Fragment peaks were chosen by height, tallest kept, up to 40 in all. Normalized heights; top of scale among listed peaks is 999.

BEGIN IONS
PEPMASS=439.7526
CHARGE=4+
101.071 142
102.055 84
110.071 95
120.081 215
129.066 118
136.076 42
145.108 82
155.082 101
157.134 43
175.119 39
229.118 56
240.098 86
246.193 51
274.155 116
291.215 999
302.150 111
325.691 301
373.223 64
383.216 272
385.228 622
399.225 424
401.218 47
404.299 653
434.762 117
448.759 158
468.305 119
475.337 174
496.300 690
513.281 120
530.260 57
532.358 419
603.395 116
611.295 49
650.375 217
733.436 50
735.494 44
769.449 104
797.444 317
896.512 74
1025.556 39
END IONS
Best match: [iTRAQ4plex]-THLPGFVEQAGALK[iTRAQ4plex]
Confidence: firm, 99%
Competing matches: none close
Chemical formula: C75[13C]6H130N20[15N]2O21
Calculated monoisotopic mass: 1754.9923 Da
Precursor mass error: -6.3 ppm
Bonds covered: 11 of 13
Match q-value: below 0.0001
Source protein: Peroxiredoxin-5, mitochondrial (Prdx5, P99029)
Organism: Mus musculus
Observed mass: 1754.981 Da
Ion assignments: 101.07: Imm-Q | 102.06: Imm-E | 110.07: Imm-H | 120.08: Imm-F | 129.07: internal AG | 145.11: cleaved tag | 155.08: internal PG | 229.12: internal VE | 291.22: y1 | 302.15: internal PGF | 325.69: b5 2+ | 383.22: b2 | 399.23: b6 2+ | 401.22: internal PGFV | 404.30: y2 | 448.76: b7 2+ | 468.31: a3 | 475.34: y3 | 496.30: b3 | 513.28: b8 2+ | 530.26: internal PGFVE | 532.36: y4 | 603.40: y5 | 650.38: b5 | 769.45: a6 | 797.44: b6 | 896.51: b7 | 1025.56: b8

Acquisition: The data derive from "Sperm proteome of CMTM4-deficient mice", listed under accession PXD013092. The material is from Mus musculus. The sample: material: sperm; itraq mix: Cmtm4 knockout and wild type. Protein cleavage by trypsin. The experiment used Q Exactive as its mass spectrometer.